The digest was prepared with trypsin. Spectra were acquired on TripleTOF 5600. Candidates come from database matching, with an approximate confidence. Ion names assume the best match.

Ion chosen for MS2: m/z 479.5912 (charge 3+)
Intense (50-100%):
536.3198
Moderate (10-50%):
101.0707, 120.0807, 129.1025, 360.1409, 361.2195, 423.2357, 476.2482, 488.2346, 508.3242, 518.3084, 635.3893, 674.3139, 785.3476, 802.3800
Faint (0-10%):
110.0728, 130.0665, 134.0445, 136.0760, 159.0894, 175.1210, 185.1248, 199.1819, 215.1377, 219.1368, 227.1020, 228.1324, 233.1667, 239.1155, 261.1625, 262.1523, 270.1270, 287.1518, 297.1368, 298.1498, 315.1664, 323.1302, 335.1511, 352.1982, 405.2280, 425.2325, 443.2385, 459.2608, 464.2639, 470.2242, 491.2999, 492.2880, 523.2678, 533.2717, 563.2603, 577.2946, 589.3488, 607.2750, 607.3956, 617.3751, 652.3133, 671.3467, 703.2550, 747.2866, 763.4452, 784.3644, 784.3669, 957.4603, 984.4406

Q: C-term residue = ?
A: That is aspartate (D).

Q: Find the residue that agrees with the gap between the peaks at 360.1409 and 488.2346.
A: The step is 128.0937; lysine (K) has residue mass 128.0950 and matches it.

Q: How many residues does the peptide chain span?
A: It has 12 residues.

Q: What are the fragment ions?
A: 134.0445 [y1 +D] | 360.1409 [y3 +PE] | 488.2346 [y4 +K] | 674.3139 [y5 +W] | 802.3800 [y6 +Q] | 239.1155 [b2 +HT] | 352.1982 [b3 +L] | 423.2357 [b4 +A] | 536.3198 [b5 +L] | 635.3893 [b6 +V] | 763.4452 [b7 +Q] | 470.2242 [y4-H2O] | 784.3644 [y6-H2O] | 785.3476 [y6-NH3] | 405.2280 [b4-H2O] | 518.3084 [b5-H2O] | 617.3751 [b6-H2O] | 508.3242 [a5] | 607.3956 [a6] | 215.1377 [TL internal] | 227.1020 [PE internal] | 228.1324 [VQ internal] | 443.2385 [QWK internal] | 101.0707 [Q immonium] | 110.0728 [H immonium] | 159.0894 [W immonium]

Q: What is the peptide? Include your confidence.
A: {"HTLALVQWKPED": "near certain, 99%"}